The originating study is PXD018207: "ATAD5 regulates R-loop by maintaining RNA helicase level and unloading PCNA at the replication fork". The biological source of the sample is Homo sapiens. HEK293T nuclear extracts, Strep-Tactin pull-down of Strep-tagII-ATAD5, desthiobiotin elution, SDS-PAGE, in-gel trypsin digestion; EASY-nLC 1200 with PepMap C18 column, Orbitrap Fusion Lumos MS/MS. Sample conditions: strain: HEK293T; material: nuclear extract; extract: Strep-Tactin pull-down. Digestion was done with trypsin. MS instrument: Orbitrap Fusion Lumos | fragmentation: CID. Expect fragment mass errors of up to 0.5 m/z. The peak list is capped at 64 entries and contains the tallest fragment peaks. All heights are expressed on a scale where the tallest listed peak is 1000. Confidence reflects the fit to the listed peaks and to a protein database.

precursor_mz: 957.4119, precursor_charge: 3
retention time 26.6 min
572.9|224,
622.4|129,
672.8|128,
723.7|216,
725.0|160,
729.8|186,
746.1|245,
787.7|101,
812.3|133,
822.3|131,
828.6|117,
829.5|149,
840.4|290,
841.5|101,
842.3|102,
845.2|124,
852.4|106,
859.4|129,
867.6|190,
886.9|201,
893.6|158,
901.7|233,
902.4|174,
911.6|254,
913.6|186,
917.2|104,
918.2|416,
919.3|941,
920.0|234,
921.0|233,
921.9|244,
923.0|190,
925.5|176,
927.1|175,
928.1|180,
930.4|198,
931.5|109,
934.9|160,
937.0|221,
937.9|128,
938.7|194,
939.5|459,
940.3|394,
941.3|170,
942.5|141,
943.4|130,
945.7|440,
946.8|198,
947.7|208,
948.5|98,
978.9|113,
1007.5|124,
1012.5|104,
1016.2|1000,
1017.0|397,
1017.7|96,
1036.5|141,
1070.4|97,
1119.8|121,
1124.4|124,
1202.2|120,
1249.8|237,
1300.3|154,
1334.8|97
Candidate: DPC[Carbamidomethyl]C[Carbamidomethyl]C[Trioxidation]RPVTC[Carbamidomethyl]QTTVC[Carbamidomethyl]RPVTC[Carbamidomethyl]VPR
Certainty: high, 85%
Calculated mass: 2869.2220 Da
Mass error: -2.8 ppm
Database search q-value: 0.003
Observed mass: 2869.214 Da
Ions assigned:
572.9|224 none,
622.4|129 none,
672.8|128 y11++,
723.7|216 none,
725.0|160 none,
729.8|186 none,
746.1|245 none,
787.7|101 y13++,
812.3|133 none,
822.3|131 b6-H2O+,
828.6|117 none,
829.5|149 none,
840.4|290 none,
841.5|101 none,
842.3|102 none,
845.2|124 none,
852.4|106 none,
859.4|129 none,
867.6|190 y14++,
886.9|201 none,
893.6|158 none,
901.7|233 none,
902.4|174 none,
911.6|254 none,
913.6|186 none,
917.2|104 none,
918.2|416 y15++,
919.3|941 y22+++ or b7-H2O+,
920.0|234 none,
921.0|233 none,
921.9|244 none,
923.0|190 none,
925.5|176 none,
927.1|175 none,
928.1|180 none,
930.4|198 none,
931.5|109 none,
934.9|160 none,
937.0|221 none,
937.9|128 none,
938.7|194 none,
939.5|459 none,
940.3|394 none,
941.3|170 none,
942.5|141 none,
943.4|130 none,
945.7|440 none,
946.8|198 none,
947.7|208 none,
948.5|98 none,
978.9|113 none,
1007.5|124 none,
1012.5|104 none,
1016.2|1000 y17++,
1017.0|397 none,
1017.7|96 none,
1036.5|141 none,
1070.4|97 b17++,
1119.8|121 none,
1124.4|124 none,
1202.2|120 none,
1249.8|237 y20++,
1300.3|154 b21++,
1334.8|97 none